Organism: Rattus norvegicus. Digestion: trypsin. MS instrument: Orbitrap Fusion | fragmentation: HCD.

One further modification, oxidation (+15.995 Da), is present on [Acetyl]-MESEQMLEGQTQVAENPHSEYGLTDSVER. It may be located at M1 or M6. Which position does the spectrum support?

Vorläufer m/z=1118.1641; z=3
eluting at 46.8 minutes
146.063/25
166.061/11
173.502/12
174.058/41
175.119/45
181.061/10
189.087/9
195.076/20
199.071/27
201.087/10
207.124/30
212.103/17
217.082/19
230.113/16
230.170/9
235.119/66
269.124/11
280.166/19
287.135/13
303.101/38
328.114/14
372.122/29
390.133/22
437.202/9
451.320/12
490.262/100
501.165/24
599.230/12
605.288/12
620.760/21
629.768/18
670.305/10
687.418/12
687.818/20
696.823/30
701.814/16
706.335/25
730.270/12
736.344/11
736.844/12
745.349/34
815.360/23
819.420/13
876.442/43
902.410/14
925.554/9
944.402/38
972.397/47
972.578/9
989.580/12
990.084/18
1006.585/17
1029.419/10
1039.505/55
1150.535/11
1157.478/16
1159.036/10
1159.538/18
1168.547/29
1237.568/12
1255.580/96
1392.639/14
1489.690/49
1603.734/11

Supporting ion data: b1+ at 174.058, b2+ at 303.101 and b3+ at 390.133. Fit: M6, not M1. The modification resides on M6; written in full, [Acetyl]-MESEQM[Oxidation]LEGQTQVAENPHSEYGLTDSVER.

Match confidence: 0.90
Marked peaks:
  175.12 y1+ +R
  490.26 y4+ +SVE
  605.29 y5+ +D
  706.34 y6+ +T
  819.42 y7+ +L
  876.44 y8+ +G
  1039.51 y9+ +Y
  1168.55 y10+ +E
  1255.58 y11+ +S
  1392.64 y12+ +H
  696.82 y12++
  1489.69 y13+ +P
  745.35 y13++
  1603.73 y14+ +N
  902.41 y16++ +AE
  1159.04 y21++
  174.06 b1+ +[Acetyl]-M
  303.10 b2+ +E
  390.13 b3+ +S
  1157.48 b20++
  287.14 y2-NH3+
  1150.54 y10-H2O+
  1237.57 y11-H2O+
  687.82 y12-H2O++
  736.34 y13-H2O++
  372.12 b3-H2O+
  501.17 b4-H2O+
  730.27 b6-CH4SO+
  972.40 b8-CH4SO+
  1029.42 b9-CH4SO+
  146.06 a1+
  189.09 int(ES-CO)
  199.07 int(ES-H2O)
  201.09 int(AE)
  207.12 int(PH-CO)
  212.10 int(NP)
  217.08 int(ES)
  230.11 int(QT)
  235.12 int(PH)
  736.84 y13-H2O++ M+1
  1159.54 y21++ M+1